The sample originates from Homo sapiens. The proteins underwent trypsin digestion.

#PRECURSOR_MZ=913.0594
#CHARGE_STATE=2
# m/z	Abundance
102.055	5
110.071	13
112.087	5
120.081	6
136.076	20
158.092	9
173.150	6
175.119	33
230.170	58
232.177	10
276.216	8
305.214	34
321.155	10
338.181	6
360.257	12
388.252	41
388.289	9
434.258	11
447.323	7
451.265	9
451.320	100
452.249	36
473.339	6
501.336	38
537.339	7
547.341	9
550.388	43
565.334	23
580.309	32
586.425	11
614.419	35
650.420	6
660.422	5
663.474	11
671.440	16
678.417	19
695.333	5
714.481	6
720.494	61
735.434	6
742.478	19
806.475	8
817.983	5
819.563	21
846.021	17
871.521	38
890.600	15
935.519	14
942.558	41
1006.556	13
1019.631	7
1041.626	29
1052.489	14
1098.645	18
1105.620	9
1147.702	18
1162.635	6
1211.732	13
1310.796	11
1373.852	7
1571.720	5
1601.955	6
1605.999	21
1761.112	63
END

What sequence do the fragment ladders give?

Precursor neutral mass is 1824.104 Da (m/z 913.0594, charge state 2+).

The y series is read from the C-terminus and starts from water plus a proton (19.018):
y1 451.320: +432.302 = K(+304.21)
y2 550.388: +99.068 = V
y3 663.474: +113.086 = L/I
y4 720.494: +57.020 = G
y5 819.563: +99.069 = V
y6 890.600: +71.037 = A
y 1147.702: +257.102 = a gap that could be A + W, or C(+57.02) + P, or E + Q
From the final y ion to the whole peptide (MH+): 677.41 = a stretch of undetermined residues

b ladder as read from the N-terminus, with a proton (1.007) as the base:
b1 452.249: +451.242 = M(+15.99) with the terminal +304.21
b2 565.334: +113.085 = L/I
b3 678.417: +113.083 = L/I
b4 735.434: +57.017 = G
b5 806.475: +71.041 = A
b6 935.519: +129.044 = E
b7 1006.556: +71.037 = A
b8 1105.620: +99.064 = V
b9 1162.635: +57.015 = G
The gap from the last b ion to the whole peptide (MH+, less water) is 644.47, which corresponds to a stretch of undetermined residues

The matching peptide is [TMTpro]-M[Oxidation]LLGAEAVGLVK[TMTpro]; 1824.104 Da is its calculated mass. Telling L from I takes more than these masses.

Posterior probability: 99%
Ions assigned: [(451.320, "y1"), (550.388, "y2"), (663.474, "y3"), (720.494, "y4"), (819.563, "y5"), (890.600, "y6"), (1147.702, "y9"), (452.249, "b1"), (565.334, "b2"), (678.417, "b3"), (735.434, "b4"), (806.475, "b5"), (935.519, "b6"), (1006.556, "b7"), (1105.620, "b8"), (1162.635, "b9"), (501.336, "b2-CH4SO"), (614.419, "b3-CH4SO"), (671.440, "b4-CH4SO"), (742.478, "b5-CH4SO"), (871.521, "b6-CH4SO"), (942.558, "b7-CH4SO"), (1041.626, "b8-CH4SO"), (1098.645, "b9-CH4SO"), (1211.732, "b10-CH4SO"), (1310.796, "b11-CH4SO"), (537.339, "a2"), (650.420, "a3"), (102.055, "immonium E"), (305.214, "intact tag")]